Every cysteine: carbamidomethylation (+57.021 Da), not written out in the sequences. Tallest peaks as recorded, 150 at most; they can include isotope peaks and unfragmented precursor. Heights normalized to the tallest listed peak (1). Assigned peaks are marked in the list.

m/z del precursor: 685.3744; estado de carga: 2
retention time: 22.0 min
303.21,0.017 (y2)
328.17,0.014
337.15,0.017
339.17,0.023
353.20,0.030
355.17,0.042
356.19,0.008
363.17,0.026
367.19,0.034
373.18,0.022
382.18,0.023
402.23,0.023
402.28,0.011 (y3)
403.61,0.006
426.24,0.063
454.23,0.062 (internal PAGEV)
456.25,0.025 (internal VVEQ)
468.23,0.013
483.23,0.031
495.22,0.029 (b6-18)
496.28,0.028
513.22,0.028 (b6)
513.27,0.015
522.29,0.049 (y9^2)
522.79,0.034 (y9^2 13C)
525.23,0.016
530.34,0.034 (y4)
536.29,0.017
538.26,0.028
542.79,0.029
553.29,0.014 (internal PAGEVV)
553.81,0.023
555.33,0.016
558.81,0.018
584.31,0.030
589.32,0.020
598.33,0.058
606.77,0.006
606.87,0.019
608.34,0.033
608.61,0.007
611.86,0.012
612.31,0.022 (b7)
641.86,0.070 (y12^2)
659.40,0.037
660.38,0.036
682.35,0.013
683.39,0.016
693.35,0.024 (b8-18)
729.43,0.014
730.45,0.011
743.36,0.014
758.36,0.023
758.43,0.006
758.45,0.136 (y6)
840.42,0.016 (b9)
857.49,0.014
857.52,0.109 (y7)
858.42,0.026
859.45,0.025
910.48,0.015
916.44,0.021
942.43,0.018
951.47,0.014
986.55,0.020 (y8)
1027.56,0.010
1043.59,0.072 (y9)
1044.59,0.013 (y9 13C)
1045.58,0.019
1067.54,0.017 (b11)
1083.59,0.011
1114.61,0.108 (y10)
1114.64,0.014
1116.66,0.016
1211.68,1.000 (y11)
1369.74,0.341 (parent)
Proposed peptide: SAPAGEVVEQVRK, 99%
PTMs: none; Chemical formula: C58H100N18O20; Calculated mass: 1368.7361 Da; Error: -1.4 ppm; Intensity explained: 67%; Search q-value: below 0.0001; Protein match: tRNA 2-methylthioadenosine synthase-like protein (CCNA_03798, A0A0H3CEE4); Location: 187-199; Species: Caulobacter vibrioides

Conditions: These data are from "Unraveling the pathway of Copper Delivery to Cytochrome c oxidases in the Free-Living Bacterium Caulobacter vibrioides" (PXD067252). The analysed material came from Caulobacter vibrioides NA1000. Experimental condition: strain: NA1000; material: whole cells. Enzyme used for proteolysis: trypsin. The instrument used was timsTOF Pro.